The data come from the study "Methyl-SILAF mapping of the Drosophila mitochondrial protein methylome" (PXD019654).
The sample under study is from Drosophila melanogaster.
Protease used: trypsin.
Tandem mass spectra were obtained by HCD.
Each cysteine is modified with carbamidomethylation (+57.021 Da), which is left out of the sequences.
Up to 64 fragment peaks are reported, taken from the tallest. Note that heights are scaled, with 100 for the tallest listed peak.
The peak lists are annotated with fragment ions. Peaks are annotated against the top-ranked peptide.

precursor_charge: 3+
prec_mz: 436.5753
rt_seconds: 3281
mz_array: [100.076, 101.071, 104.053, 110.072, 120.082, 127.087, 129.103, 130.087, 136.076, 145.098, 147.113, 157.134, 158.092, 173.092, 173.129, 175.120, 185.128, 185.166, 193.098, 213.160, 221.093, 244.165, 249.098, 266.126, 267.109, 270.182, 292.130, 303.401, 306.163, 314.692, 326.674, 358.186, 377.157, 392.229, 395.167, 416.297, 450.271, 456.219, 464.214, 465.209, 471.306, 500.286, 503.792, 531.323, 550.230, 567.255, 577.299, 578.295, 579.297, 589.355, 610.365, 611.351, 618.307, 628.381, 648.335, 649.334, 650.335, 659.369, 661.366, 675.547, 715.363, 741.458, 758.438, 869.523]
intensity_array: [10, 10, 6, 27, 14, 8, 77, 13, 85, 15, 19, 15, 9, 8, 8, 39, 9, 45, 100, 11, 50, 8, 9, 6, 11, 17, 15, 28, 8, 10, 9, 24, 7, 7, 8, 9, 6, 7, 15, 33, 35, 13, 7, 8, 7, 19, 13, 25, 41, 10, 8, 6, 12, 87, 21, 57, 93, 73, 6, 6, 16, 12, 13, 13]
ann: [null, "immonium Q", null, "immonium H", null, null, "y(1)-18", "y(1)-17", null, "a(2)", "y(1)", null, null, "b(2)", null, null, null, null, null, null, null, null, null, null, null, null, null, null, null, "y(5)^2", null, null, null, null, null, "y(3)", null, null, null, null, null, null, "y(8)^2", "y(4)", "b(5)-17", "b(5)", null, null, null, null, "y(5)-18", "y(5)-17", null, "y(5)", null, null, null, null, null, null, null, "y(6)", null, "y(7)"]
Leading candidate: ATEHQIPDRLK
ID confidence: almost certain
Elemental formula: C56H94N18O18; Calculated mass: 1306.6993 Da; Precursor error: +3.6 ppm; Explained intensity: 25%; Species: Drosophila melanogaster; Observed mass: 1306.704 Da; Order not shown by the fragments: A1-T2, R9-L10